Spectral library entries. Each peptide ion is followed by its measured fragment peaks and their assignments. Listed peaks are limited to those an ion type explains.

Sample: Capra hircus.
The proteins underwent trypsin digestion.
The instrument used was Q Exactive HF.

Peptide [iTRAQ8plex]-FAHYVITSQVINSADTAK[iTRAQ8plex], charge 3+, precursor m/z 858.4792
• 101.071 (13%) (imm Q)
• 110.071 (27%) (imm H)
• 136.076 (26%) (imm Y)
• 189.088 (4%) (TS internal)
• 202.083 (5%) (NS internal)
• 213.160 (4%) (VI internal)
• 215.140 (4%) (IT internal)
• 216.098 (9%) (SQ internal)
• 228.135 (4%) (QV internal)
• 299.136 (4%) (TSQ-H2O internal)
• 315.167 (4%) (SQV internal)
• 317.147 (5%) (TSQ internal)
• 330.691 (72%) (b_3++)
• 412.223 (100%) (b_4++)
• 416.215 (4%) (TSQV internal)
• 451.315 (29%) (y_1+)
• 461.757 (78%) (b_5++)
• 518.299 (32%) (b_6++)
• 522.353 (12%) (y_2+)
• 523.314 (33%) (b_2+)
• 559.818 (18%) (b_7-H2O++)
• 568.823 (13%) (b_7++)
• 603.339 (7%) (b_8-H2O++)
• 611.844 (7%) (y_9++)
• 612.344 (11%) (b_8++)
• 623.400 (16%) (y_3+)
• 632.380 (11%) (a_3+)
• 660.375 (37%) (b_3+)
• 667.361 (10%) (b_9-H2O++)
• 667.861 (11%) (b_9-NH3++)
• 676.368 (10%) (b_9++)
• 738.429 (11%) (y_4+)
• 795.438 (9%) (a_4+)
• 809.458 (8%) (y_5+)
• 823.438 (24%) (b_4+)
• 894.515 (4%) (a_5+)
• 896.494 (10%) (y_6+)
• 922.504 (26%) (b_5+)
• 993.517 (4%) (y_7-NH3+)
• 1010.545 (10%) (y_7+)
• 1035.593 (13%) (b_6+)
• 1118.622 (4%) (b_7-H2O+)
• 1123.623 (5%) (y_8+)
• 1205.652 (6%) (b_8-H2O+)
Estimated probability: 99%

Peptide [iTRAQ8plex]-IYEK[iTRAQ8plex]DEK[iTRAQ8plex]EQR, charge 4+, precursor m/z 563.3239
• 102.055 (24%) (imm E)
• 112.087 (20%) (imm R-NH3)
• 136.076 (74%) (imm Y)
• 158.093 (10%) (y_1-NH3+)
• 175.119 (74%) (y_1+)
• 286.152 (14%) (y_2-NH3+)
• 303.178 (100%) (y_2+)
• 305.209 (52%) (tag ion)
• 390.297 (18%) (a_1+)
• 414.205 (10%) (y_3-H2O+)
• 418.293 (94%) (b_1+)
• 432.220 (12%) (y_3+)
• 432.763 (10%) (y_4++)
• 488.277 (11%) (y_5-H2O++)
• 497.284 (58%) (y_5++)
• 514.302 (10%) (y_7+++)
• 557.313 (12%) (y_8+++)
• 581.358 (24%) (b_2+)
• 611.667 (14%) (y_9+++)
• 629.364 (18%) (b_5++)
• 650.040 (11%) (b_8+++)
• 710.398 (16%) (b_3+)
• 993.559 (14%) (y_5+)
Estimated probability: 99%